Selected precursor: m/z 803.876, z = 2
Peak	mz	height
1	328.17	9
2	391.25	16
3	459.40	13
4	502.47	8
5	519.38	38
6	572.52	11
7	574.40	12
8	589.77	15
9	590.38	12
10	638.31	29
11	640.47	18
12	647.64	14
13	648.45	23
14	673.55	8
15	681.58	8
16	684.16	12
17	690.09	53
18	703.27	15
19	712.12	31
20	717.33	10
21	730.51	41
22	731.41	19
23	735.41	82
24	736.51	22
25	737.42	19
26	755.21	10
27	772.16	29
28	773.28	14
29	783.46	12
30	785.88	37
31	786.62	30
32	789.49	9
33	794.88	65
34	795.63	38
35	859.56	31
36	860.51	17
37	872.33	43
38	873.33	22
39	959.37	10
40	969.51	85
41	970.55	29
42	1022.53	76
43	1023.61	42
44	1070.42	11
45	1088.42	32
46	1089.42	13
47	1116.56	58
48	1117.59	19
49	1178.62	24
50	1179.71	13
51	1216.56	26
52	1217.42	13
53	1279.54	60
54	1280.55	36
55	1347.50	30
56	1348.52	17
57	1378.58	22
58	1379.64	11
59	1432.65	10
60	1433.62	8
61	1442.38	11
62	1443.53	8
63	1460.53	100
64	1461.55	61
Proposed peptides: {"VEVYM(+15.99)YASEQMIK": "confident"}
Mods: oxidation on M5 | Theoretical neutral mass: 1605.7419 Da | Share of listed intensity explained: 64% | Backbone bonds with an ion: 10 of 12 | Residues whose order the peaks leave open: V1-E2, Y6-A7
Assigned peaks: b(12)+ = 1460.53; y(8)+ = 969.51; y(6)+ = 735.41; parent-H2O++ = 794.88; b(12)+ isotope = 1461.55; y(10)+ = 1279.54; y(9)+ = 1116.56; y(11)++ = 690.09; b(7)+ = 872.33; y(4)+ = 519.38; y(10)+ isotope = 1280.55; b(9)+ = 1088.42; b(11)+ = 1347.50; y(8)+ isotope = 970.55; b(5)+ = 638.31; b(10)+ = 1216.56; y(5)+ = 648.45; y(6)+ isotope = 736.51; y(11)+ = 1378.58; b(7)+ isotope = 873.33; y(9)+ isotope = 1117.59; y(10)++ = 640.47; b(11)+ isotope = 1348.52; y(3)+ = 391.25; b(9)+ isotope = 1089.42; b(10)+ isotope = 1217.42; b(6)-H2O+ = 783.46; y(11)+ isotope = 1379.64; b(9)-H2O+ = 1070.42; b(8)+ = 959.37; a(12)+ = 1432.65; y(6)-H2O+ = 717.33; b(3)+ = 328.17; y(4)-NH3+ = 502.47

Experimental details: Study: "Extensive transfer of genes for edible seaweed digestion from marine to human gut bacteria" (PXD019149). The sample comes from Bacteroides thetaiotaomicron. Sample conditions: strain: 3731. The digesting enzyme was trypsin. Run on LTQ Orbitrap Classic, fragmented with CID. Low-resolution MS/MS; allow 0.5 m/z on fragment masses.